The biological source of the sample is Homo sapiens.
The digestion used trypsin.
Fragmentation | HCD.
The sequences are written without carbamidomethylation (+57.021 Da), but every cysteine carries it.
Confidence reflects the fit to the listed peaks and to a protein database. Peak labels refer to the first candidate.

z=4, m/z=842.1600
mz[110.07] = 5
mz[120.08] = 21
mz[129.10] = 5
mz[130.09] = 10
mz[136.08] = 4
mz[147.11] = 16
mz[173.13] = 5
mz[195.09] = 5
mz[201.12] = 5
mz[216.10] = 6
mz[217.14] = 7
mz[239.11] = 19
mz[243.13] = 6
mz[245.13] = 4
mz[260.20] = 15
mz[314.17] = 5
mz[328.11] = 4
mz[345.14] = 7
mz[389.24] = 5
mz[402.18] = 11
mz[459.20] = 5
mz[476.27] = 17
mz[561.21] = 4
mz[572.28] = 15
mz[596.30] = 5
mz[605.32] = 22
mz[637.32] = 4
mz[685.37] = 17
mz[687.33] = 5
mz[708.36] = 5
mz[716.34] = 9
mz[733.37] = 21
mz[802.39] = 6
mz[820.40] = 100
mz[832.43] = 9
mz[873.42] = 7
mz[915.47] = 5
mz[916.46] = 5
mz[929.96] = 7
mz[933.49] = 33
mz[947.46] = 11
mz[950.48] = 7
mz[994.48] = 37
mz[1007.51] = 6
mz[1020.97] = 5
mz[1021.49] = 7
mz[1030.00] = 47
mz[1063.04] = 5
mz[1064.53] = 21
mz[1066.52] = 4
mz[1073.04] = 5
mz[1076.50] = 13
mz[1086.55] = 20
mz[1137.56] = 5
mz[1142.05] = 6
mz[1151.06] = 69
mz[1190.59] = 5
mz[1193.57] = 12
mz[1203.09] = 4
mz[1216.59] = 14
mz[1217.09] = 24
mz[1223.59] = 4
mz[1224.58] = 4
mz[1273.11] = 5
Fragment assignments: 147.11 [y1]; 260.20 [y2]; 389.24 [y3]; 476.27 [y4]; 605.32 [y5]; 733.37 [y6]; 820.40 [y7]; 933.49 [y8]; 1064.53 [y9]; 1193.57 [y10]; 1007.51 [y18 2+]; 239.11 [b2]; 402.18 [b3]; 459.20 [b4]; 572.28 [b5]; 685.37 [b6]; 832.43 [b7]; 947.46 [b8]; 1076.50 [b9]; 873.42 [b15 2+]; 929.96 [b16 2+]; 994.48 [b17 2+]; 1030.00 [b18 2+]; 1086.55 [b19 2+]; 1151.06 [b20 2+]; 1216.59 [b21 2+]; 1273.11 [b22 2+]; 129.10 [y1-H2O]; 130.09 [y1-NH3]; 716.34 [y6-NH3]; 802.39 [y7-H2O]; 915.47 [y8-H2O]; 916.46 [y8-NH3]; 1063.04 [y19-NH3 2+]; 1021.49 [b18-NH3 2+]; 1142.05 [b20-H2O 2+]; 173.13 [int LS-CO]; 201.12 [int LS]; 216.10 [int SQ]; 217.14 [int ML-CO]; 243.13 [int LE]; 245.13 [int ML]; 314.17 [int LEA]; 345.14 [int SQE]; 110.07 [immonium H]; 120.08 [immonium F]; 136.08 [immonium Y]; 1217.09 [b21 2+ isotope]
Leading candidate: THYGLLFDEFQGLSHLEALEMLSQESEIK isolated at M+1 0.90
Modified residues: none; Bond coverage: 23 of 28; Source protein: Protein FAM114A2 (FAM114A2, Q9NRY5); Position in protein: 235-263; Precursor neutral mass: 3364.611 Da (M+1 peak); Order not fixed by the main ion series: T1-H2, F10-Q11, G12-H15